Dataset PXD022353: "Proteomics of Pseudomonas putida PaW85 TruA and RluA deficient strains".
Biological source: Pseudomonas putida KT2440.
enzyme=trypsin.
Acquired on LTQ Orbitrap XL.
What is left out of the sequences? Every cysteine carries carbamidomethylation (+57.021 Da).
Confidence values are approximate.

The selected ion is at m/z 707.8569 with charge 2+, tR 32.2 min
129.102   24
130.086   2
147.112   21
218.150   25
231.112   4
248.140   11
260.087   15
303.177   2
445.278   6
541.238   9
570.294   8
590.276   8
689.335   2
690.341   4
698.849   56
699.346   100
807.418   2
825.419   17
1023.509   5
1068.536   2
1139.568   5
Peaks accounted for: 699.35 precursor-NH3++, 698.85 precursor-H2O++, 218.15 y2+, 129.10 y1-H2O+, 147.11 y1+, 825.42 y8+, 248.14 a2+, 541.24 b10-NH3++, 570.29 y11++, 590.28 b11-H2O++, 445.28 y4+, 1139.57 y11+, 130.09 y1-NH3+, 807.42 y8-H2O+, 1068.54 y10+
Candidate peptides:
#1 QFADKGHADQVAK (99%)
Chemical formula: C61H95N19O20 | Precursor error: -0.6 ppm | Backbone bonds with an ion: 6 of 12 | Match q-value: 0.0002 | From protein: Guanine deaminase (guaD, Q88F18) | Position in protein: 108-120 | Species: Pseudomonas putida | Observed mass: 1413.699 Da